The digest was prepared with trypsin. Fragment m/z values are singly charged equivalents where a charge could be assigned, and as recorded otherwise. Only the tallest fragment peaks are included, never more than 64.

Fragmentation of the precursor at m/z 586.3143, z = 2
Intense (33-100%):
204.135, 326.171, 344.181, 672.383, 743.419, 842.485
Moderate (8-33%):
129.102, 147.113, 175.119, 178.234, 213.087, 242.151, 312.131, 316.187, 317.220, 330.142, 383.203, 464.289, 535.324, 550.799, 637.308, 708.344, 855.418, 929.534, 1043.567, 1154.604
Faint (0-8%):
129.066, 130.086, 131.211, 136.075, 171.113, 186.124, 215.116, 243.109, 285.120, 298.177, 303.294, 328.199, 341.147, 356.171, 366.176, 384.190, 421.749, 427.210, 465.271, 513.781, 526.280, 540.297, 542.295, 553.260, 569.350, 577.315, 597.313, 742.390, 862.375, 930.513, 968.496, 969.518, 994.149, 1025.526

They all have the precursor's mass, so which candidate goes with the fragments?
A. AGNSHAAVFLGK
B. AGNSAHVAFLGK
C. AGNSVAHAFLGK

Option: C; peptide: AGNSVAHAFLGK.

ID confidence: 0.99
Peaks accounted for: 147.113 (y1), 204.135 (y2), 317.220 (y3), 464.289 (y4), 535.324 (y5), 672.383 (y6), 743.419 (y7), 842.485 (y8), 421.749 (y8++), 929.534 (y9), 465.271 (y9++), 1043.567 (y10), 550.799 (y11++), 129.066 (b2), 243.109 (b3), 330.142 (b4), 637.308 (b7), 708.344 (b8), 855.418 (b9), 968.496 (b10), 1025.526 (b11), 129.102 (y1-H2O), 130.086 (y1-NH3), 186.124 (y2-H2O), 513.781 (y10-NH3++), 312.131 (b4-H2O), 215.116 (a3), 577.315 (precursor-H2O++), 171.113 (internal VA), 356.171 (internal HAF), 427.210 (internal AHAF)